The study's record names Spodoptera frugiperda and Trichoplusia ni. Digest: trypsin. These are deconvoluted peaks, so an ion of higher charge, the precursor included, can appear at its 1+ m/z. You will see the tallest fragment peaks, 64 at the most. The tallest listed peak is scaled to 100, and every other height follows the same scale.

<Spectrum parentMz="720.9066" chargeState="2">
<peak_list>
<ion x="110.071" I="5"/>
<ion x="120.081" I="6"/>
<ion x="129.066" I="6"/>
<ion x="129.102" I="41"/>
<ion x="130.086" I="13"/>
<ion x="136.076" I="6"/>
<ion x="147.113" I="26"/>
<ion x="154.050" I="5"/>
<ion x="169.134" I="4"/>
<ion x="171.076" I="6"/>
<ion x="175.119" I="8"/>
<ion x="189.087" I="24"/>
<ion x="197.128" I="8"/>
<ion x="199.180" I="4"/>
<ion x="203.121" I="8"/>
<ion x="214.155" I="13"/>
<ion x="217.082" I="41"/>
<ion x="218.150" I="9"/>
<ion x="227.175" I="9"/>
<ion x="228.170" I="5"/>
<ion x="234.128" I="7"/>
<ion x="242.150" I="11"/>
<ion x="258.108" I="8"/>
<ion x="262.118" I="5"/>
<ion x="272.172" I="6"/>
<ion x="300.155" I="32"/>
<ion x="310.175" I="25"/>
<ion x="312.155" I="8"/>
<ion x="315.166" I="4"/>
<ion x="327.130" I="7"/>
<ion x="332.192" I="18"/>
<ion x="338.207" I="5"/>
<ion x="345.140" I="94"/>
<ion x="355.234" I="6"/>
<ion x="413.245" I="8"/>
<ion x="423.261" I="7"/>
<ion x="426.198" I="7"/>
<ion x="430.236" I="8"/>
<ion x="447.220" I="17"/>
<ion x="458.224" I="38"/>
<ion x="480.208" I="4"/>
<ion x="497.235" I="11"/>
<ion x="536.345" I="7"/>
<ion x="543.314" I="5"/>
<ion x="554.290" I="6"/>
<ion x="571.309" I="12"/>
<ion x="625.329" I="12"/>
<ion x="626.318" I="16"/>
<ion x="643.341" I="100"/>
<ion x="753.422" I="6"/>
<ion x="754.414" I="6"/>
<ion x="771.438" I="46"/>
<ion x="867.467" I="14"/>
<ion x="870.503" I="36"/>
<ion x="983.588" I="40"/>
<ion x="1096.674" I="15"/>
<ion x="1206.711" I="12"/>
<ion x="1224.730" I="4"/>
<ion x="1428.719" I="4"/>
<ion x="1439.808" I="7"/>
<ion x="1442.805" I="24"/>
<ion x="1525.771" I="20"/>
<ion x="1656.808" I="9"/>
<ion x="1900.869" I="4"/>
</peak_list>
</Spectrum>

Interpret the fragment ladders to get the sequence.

Precursor record: m/z 720.9066 | charge 2+ | neutral mass 1439.799 Da.

The y-ion series, read from the C-terminus, with a start of 19.018 (water plus a proton):
y1 147.113: +128.095 = K
y2 218.150: +71.037 = A
y3 332.192: +114.042 = N
y4 447.220: +115.028 = D
y6 643.341: +196.121 = possibly P + V (order not shown)
y7 771.438: +128.097 = K
y8 870.503: +99.065 = V
y9 983.588: +113.085 = L/I
y10 1096.674: +113.086 = L/I
y11 1224.730: +128.056 = Q
Gap from the last y ion to MH+: 216.08 = possibly D + T, or E + S (order not shown)

The b-ion series, read from the N-terminus, with a start of 1.007 (one proton):
b2 217.082: +216.075 = possibly D + T, or E + S (order not shown)
b3 345.140: +128.058 = Q
b4 458.224: +113.084 = L/I
b5 571.309: +113.085 = L/I

These steps get as far as [gap 216.075]QLLVK[gap 196.121]DNAK, leaving the gaps open. Each L may be isoleucine.

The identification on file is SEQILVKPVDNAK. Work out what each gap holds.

216.075 Da is SE, whose residues add up to 216.075.
196.121 Da is PV, whose residues add up to 196.121.
Total: 1439.798 Da calculated, 1439.799 Da from the precursor.

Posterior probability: 0.99
Annotation:
- y1-H2O+, 129.102
- y1-NH3+, 130.086
- y1+, 147.113
- int PV-CO, 169.134
- a2+, 189.087
- int PV, 197.128
- int IL-CO, 199.180
- int QI-CO, 214.155
- b2+, 217.082
- y2+, 218.150
- int IL, 227.175
- int VK, 228.170
- int QI, 242.150
- int EQ, 258.108
- int PVD, 312.155
- y3-NH3+, 315.166
- b3-H2O+, 327.130
- y3+, 332.192
- b3+, 345.140
- int QIL, 355.234
- int PVDN, 426.198
- y4+, 447.220
- b4+, 458.224
- int PVDNA, 497.235
- a5+, 543.314
- b5+, 571.309
- y6-H2O+, 625.329
- y6-NH3+, 626.318
- y6+, 643.341
- y7-H2O+, 753.422
- y7-NH3+, 754.414
- y7+, 771.438
- y8+, 870.503
- y9+, 983.588
- y10+, 1096.674
- y11-H2O+, 1206.711
- y11+, 1224.730